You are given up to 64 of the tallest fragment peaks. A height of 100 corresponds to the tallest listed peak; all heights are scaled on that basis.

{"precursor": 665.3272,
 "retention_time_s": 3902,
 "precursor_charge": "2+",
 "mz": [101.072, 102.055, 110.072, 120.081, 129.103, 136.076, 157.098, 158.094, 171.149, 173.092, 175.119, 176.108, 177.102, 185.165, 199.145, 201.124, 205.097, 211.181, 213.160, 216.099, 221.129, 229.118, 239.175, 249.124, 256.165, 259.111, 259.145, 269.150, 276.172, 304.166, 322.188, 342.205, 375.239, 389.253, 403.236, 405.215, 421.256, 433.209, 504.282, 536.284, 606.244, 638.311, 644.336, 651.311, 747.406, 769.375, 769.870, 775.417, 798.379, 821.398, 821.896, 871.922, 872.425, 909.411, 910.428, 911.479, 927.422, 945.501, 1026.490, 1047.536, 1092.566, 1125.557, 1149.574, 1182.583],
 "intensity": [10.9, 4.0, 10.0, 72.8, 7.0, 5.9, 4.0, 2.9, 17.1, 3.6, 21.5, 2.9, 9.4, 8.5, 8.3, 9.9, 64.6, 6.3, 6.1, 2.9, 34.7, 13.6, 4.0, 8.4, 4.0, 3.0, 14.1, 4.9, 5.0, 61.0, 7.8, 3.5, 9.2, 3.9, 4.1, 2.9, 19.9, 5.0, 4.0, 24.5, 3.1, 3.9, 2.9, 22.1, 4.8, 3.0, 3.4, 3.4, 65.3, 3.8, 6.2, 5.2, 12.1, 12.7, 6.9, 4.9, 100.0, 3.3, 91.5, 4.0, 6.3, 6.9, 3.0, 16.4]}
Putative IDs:
1) FGVVEFDDVFR | 99%
Error: -0.2 ppm | Bonds covered: 10 of 10 | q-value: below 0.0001 | Source protein: Glucose-1-phosphate thymidylyltransferase (rfbA, A0A6L9JIF9) | Precursor neutral mass: 1328.640 Da | Order not fixed by the main ion series: none
Ions assigned:
102.06  imm(E)
120.08  imm(F)
129.10  internal-GV-CO
157.10  internal-GV
158.09  y1-NH3+
171.15  internal-VV-CO
175.12  y1+
177.10  a2+
199.15  internal-VV
201.12  internal-VE-CO
205.10  b2+
229.12  internal-VE
256.17  internal-GVV
276.17  a3+
304.17  b3+
322.19  y2+
375.24  a4+
403.24  b4+
421.26  y3+
536.28  y4+
651.31  y5+
798.38  y6+
927.42  y7+
1026.49  y8+
1125.56  y9+
1182.58  y10+

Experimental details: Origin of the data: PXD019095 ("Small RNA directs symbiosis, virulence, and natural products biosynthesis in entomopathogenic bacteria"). The sample derives from Photorhabdus laumondii. The proteins had been digested by trypsin. The spectra were recorded on Q Exactive.